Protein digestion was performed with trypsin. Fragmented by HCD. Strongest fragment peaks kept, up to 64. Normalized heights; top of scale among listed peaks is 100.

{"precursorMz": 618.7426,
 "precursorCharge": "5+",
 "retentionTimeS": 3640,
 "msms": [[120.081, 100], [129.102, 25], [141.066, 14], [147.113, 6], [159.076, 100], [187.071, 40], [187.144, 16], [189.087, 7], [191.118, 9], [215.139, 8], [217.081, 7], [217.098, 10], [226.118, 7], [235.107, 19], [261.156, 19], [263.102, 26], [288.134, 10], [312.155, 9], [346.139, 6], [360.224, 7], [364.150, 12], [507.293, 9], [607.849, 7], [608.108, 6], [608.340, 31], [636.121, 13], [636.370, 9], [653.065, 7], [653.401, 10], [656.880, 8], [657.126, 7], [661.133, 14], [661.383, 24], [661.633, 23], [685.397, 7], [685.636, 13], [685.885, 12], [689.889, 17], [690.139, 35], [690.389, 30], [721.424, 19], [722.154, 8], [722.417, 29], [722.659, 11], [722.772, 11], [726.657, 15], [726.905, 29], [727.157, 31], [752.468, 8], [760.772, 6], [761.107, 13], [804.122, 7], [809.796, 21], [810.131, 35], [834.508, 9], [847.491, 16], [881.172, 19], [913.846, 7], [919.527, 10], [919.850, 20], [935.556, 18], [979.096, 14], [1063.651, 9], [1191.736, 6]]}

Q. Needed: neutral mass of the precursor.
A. First m/z − 1.00728, then × 5: 3088.677 Da.

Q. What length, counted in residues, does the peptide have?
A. The peptide is 27 residues long.

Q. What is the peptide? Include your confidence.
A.
1) DAFDTLFDHAPDKLNVVKKTLITFVNK 90%

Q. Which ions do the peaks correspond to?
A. 147.113 [y1]; 261.156 [y2]; 360.224 [y3]; 507.293 [y4]; 608.340 [y5]; 721.424 [y6]; 834.508 [y7]; 935.556 [y8]; 1063.651 [y9]; 1191.736 [y10]; 752.468 [y13^2]; 979.096 [y17^2]; 653.065 [y17^3]; 760.772 [y20^3]; 809.796 [y21^3]; 847.491 [y22^3]; 881.172 [y23^3]; 187.071 [b2]; 129.102 [y1-18]; 159.076 [a2]; 187.144 [int TL-28]; 189.087 [int DT-28]; 215.139 [int TL]; 217.081 [int DT]; 235.107 [int FD-28]; 263.102 [int FD]; 346.139 [int FDT-18]; 364.150 [int FDT]; 120.081 [Imm-F]; 653.401 [y17^3 isotope]; 761.107 [y20^3 isotope]; 810.131 [y21^3 isotope]

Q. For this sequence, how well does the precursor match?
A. The m/z calculates to 618.7392, so the error is +5.5 ppm.

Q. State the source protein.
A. Alpha-parvin (PARVA, Q9NVD7), residues 248 to 274.

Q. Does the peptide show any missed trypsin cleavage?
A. 3 (after K13, K18 and K19).

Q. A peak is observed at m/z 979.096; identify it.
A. That peak, m/z 979.096, is y17^2: the last 17 residues (PDKLNVVKKTLITFVNK), charge 2+.